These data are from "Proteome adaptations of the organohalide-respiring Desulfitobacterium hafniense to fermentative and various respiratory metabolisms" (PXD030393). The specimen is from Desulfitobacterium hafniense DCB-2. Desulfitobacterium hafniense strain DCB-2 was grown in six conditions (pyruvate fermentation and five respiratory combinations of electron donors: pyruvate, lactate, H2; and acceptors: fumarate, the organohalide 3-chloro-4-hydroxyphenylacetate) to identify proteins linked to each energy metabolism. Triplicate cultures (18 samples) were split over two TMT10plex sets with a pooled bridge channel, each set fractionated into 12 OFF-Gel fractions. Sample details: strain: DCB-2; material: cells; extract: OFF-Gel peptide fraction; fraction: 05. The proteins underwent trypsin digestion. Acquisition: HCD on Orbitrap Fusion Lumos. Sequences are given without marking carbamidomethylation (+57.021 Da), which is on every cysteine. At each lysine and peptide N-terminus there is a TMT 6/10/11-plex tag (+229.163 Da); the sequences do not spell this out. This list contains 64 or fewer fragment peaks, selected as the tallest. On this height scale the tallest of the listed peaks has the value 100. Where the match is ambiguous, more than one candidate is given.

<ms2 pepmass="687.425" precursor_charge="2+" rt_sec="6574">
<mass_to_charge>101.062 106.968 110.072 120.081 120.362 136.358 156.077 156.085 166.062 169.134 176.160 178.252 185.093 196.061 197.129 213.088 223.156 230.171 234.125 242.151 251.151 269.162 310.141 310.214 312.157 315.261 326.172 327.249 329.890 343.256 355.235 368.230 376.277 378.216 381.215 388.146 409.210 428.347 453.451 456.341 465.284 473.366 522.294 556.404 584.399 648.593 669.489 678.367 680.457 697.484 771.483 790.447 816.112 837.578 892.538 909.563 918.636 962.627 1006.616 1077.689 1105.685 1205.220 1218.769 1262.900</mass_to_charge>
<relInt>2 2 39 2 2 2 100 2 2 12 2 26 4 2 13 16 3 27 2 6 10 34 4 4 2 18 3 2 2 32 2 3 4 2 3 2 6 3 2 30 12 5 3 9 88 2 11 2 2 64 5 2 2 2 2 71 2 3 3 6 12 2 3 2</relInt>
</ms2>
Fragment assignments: 156.077 (y1+), 584.399 (b3+), 909.563 (b6+), 697.484 (b4+), 110.072 (immonium H), 269.162 (y2+), 343.256 (b1+), 456.341 (b2+), 230.171 (cleaved tag), 315.261 (a1+), 213.088 (internal-PD), 197.129 (internal-PV), 169.134 (internal-PV-CO), 465.284 (y4+), 1105.685 (b8+), 669.489 (a4+), 251.151 (y2-H2O+), 556.404 (a3+), 242.151 (internal-IQ), 1077.689 (a8+), 409.210 (internal-PDPV), 310.214 (internal-PVL), 310.141 (internal-PDP), 185.093 (internal-PD-CO), 428.347 (a2+), 326.172 (internal-LPD), 1218.769 (b9+), 1006.616 (b7+), 522.294 (internal-PDPVL), 368.230 (y3+), 680.457 (b4-NH3+), 892.538 (b6-NH3+), 790.447 (y7+), 355.235 (internal-IQL), 312.157 (internal-DPV)
Suggested sequence: IIQLPDPVLH [99%]
Modified residues: only the fixed ones | Protein's organism: Desulfitobacterium hafniense | Peptide ends: one end was not made by the enzyme | Stretches of unproven order: P5-D6